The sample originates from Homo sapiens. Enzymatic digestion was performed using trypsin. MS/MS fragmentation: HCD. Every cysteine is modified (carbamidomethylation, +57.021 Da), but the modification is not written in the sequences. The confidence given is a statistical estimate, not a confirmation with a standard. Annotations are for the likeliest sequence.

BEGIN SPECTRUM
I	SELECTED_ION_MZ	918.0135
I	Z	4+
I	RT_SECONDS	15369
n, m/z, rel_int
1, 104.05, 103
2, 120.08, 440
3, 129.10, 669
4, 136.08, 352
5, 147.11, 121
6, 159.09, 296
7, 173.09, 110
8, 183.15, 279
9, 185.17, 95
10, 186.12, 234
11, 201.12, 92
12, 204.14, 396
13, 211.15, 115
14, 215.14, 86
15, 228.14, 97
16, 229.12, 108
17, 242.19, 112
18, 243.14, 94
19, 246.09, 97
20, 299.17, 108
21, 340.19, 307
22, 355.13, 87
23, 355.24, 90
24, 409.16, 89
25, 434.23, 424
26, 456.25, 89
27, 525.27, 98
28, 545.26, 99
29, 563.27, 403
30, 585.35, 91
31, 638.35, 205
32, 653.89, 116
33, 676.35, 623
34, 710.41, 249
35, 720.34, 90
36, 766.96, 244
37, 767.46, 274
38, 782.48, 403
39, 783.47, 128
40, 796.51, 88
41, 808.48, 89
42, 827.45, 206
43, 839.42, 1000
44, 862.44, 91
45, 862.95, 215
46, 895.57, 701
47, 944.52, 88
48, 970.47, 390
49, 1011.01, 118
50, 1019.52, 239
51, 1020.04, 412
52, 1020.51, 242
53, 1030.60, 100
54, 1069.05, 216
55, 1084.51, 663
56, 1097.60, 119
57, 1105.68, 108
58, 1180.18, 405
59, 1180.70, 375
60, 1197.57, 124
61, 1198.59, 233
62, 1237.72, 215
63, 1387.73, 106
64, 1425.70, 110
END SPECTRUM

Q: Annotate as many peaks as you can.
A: 104.05 (Imm-M); 129.10 (y1-18); 136.08 (Imm-Y); 147.11 (y1); 159.09 (Imm-W); 183.15 (int LP-28); 186.12 (y2-18); 201.12 (int VE-28); 204.14 (y2); 211.15 (int LP); 215.14 (int EL-28); 228.14 (int NL); 229.12 (int VE); 242.19 (b2); 243.14 (int EL); 246.09 (int NM); 299.17 (int ANL); 340.19 (int ELP); 409.16 (int NMY); 434.23 (y4); 456.25 (int NVEL); 525.27 (int PIEAN); 545.26 (y5-18); 563.27 (y5); 638.35 (int PIEANL); 676.35 (y6); 710.41 (b13(2+)); 766.96 (b14(2+)); 767.46 (b14(2+) iso1); 782.48 (b7); 839.42 (y7); 862.44 (y15(2+)); 895.57 (b8); 970.47 (y8); 1011.01 (y17-17(2+)); 1019.52 (y17(2+)); 1069.05 (y18(2+)); 1084.51 (y9); 1105.68 (b10); 1180.18 (b21(2+)); 1197.57 (y10); 1387.73 (y24(2+)); 1425.70 (y12)

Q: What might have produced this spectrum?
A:
1. IKVVNVELPIEANLVWQLGKDLLNMYIETEGK (confidence 99%)